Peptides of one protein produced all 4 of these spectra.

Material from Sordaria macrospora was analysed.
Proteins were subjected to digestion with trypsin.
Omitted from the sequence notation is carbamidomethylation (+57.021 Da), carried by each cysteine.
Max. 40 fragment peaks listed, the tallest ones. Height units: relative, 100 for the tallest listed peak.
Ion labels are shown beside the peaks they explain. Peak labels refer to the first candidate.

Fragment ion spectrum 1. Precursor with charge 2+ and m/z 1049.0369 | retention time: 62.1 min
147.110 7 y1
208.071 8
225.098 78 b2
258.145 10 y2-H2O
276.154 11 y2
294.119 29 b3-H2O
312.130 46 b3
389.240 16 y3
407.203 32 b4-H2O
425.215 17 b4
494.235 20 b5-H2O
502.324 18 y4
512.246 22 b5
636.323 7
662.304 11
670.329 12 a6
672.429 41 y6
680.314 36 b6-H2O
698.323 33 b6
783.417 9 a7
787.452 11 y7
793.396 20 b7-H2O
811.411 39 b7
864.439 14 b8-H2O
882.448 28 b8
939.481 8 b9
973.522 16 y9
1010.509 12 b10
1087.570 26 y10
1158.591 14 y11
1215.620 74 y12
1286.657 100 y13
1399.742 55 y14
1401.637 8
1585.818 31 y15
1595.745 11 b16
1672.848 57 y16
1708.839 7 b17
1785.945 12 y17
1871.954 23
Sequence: SHSISWIAGANGEDGLLLEK (confident)

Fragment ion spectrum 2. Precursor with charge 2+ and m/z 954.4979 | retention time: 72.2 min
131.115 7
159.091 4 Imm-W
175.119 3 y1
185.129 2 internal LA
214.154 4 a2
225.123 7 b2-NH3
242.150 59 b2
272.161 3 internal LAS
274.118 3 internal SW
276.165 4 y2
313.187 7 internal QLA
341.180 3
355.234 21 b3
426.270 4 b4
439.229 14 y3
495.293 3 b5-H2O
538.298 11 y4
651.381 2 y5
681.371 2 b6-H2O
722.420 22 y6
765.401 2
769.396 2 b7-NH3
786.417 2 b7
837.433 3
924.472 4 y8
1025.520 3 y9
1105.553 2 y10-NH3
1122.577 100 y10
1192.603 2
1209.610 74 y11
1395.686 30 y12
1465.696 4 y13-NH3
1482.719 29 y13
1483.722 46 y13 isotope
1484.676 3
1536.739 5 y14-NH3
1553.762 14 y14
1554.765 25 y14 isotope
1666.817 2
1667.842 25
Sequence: LQLASWSPTSDAIVYTR (confident)

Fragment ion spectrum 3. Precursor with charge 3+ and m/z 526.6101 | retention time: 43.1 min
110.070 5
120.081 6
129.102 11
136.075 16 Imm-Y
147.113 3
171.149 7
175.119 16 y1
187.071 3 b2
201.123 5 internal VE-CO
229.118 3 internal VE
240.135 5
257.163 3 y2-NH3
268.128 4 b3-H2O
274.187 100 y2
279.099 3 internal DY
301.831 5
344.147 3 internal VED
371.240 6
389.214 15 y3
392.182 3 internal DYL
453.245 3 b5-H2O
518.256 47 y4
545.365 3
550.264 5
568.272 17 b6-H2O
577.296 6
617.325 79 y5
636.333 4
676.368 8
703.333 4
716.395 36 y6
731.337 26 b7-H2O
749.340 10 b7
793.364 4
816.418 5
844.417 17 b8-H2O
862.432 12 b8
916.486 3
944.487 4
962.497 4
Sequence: EGVGKDYLVVEDVR (confident)

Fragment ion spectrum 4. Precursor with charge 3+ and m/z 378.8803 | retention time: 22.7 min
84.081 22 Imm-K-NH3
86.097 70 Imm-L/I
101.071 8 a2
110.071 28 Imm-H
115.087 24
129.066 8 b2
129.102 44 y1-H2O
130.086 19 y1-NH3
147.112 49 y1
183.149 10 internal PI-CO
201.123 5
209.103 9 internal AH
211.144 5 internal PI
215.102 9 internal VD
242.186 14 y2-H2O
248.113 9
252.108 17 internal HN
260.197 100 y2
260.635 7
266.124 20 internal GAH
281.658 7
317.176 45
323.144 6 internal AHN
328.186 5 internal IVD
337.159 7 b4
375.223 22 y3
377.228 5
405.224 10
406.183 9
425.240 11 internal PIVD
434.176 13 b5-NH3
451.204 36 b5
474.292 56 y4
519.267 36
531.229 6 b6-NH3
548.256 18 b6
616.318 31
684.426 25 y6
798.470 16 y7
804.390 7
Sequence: AGAHNPIVDLK (probable)

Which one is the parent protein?
Probable dipeptidyl-aminopeptidase B (SMACR_05958, A0A8S8ZUQ2).

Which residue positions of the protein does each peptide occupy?
SHSISWIAGANGEDGLLLEK (173-192), EGVGKDYLVVEDVR (193-206), LQLASWSPTSDAIVYTR (288-304), AGAHNPIVDLK (403-413).

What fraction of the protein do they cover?
62 of the 924 residues, or 7%.